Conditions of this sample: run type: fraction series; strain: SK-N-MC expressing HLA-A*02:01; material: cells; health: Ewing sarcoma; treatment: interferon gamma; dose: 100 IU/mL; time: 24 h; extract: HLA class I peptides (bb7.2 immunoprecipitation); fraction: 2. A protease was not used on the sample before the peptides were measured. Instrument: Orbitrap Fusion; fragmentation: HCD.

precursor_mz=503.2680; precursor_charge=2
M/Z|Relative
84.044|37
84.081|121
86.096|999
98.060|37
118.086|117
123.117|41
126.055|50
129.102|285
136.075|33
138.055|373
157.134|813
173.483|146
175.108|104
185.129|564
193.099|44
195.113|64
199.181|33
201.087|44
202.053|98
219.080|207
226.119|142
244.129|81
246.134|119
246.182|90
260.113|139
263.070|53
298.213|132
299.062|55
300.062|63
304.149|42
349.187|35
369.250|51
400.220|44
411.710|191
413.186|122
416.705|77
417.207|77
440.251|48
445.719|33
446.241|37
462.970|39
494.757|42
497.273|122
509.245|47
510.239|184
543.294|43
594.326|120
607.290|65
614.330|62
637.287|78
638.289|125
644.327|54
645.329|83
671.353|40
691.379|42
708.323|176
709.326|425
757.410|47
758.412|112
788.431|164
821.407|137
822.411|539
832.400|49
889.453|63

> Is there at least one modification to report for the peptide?
Yes, it has oxidation on M6.

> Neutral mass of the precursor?
That works out to 1004.521 Da: (m/z − 1.00728) × 2.

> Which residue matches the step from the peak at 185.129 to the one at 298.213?
Observed difference: 113.084. Matching residue: leucine or isoleucine (L/I). Residue mass: 113.084.

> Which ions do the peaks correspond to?
immonium E-H2O = 84.044; immonium K-NH3 = 84.081; immonium L/I = 86.096; y1 = 118.086; a2 = 157.134; b2 = 185.129; y2 = 246.182; b3 = 298.213; b4 = 369.250; precursor-NH3++ = 494.757; y5 = 637.287; y6-CH4SO = 644.327; b6 = 645.329; y6 = 708.323; y7-CH4SO = 757.410; y7 = 821.407

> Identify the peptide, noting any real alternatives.
ALLAEM[Oxidation]DKV [secure]
Looks chimeric with: AM[Oxidation]PPPPPQGV, charge 2, m/z 503.76; its peaks: y2 = 175.108; b2 = 219.080; y4 = 400.220; b4 = 413.186; y5 = 497.273; b5 = 510.239; y6 = 594.326; b6 = 607.290; y7 = 691.379; y8 = 788.431; b8 = 832.400